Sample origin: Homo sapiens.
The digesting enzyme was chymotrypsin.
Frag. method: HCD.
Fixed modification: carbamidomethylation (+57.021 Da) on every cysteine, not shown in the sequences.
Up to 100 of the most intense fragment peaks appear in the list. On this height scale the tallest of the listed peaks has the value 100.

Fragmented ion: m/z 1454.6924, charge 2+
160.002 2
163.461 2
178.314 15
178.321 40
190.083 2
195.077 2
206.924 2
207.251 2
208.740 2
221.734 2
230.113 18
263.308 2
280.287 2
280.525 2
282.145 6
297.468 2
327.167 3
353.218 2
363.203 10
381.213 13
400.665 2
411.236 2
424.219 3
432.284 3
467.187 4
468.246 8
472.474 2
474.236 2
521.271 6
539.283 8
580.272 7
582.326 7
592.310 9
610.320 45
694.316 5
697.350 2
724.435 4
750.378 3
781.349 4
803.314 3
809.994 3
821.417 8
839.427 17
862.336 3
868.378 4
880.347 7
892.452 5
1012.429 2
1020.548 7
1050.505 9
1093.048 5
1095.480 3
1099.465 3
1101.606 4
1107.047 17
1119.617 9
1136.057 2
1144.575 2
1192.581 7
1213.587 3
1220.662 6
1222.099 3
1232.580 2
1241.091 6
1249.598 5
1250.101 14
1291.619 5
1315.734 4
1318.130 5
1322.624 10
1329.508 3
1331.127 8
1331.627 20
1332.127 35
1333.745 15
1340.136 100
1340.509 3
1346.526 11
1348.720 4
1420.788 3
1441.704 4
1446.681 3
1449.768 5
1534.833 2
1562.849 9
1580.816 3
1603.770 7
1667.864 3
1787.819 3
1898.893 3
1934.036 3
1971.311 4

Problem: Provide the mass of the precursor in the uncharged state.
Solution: Taking the proton mass 1.00728 off the m/z and then multiplying by 2 gives 2907.370 Da.

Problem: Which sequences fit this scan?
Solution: TQPPSVSAAPGQKVTISCSGSSSNIGNNY 0.99

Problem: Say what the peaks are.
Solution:
467.187	y4+
580.272	y5+ +I
694.316	y6+ +N
781.349	y7+ +S
868.378	y8+ +S
1012.429	y10+ +GS
1099.465	y11+ +S
1346.526	y13+ +SC
1787.819	y17+
1291.619	y26++
1340.136	y27++ +P
230.113	b2+ +TQ
327.167	b3+ +P
424.219	b4+ +P
610.320	b6+ +SV
697.350	b7+ +S
839.427	b9+ +AA
1348.720	b14+
1449.768	b15+ +T
1562.849	b16+ +I
1250.101	b26++
1329.508	y13-NH3+
1331.127	y27-H2O++
1331.627	y27-NH3++
592.310	b6-H2O+
750.378	b8-H2O+
821.417	b9-H2O+
582.326	a6+
282.145	internal-PPS
381.213	internal-PPSV
411.236	internal-PGQK
468.246	internal-PPSVS
539.283	internal-PPSVSA
1332.127	y27-NH3++ isotope

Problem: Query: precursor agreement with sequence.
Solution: That is an error of +1.2 ppm, since the calculated m/z is 1454.6907.

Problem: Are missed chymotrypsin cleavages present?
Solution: None were missed.

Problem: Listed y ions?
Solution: y4, y5, y6, y7, y8, y10, y11, y13, y17, y26 and y27.

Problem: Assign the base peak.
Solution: m/z: 1340.136 | Ion: y27++ | Description: the last 27 residues (PPSVSAAPGQKVTISCSGSSSNIGNNY), charge 2+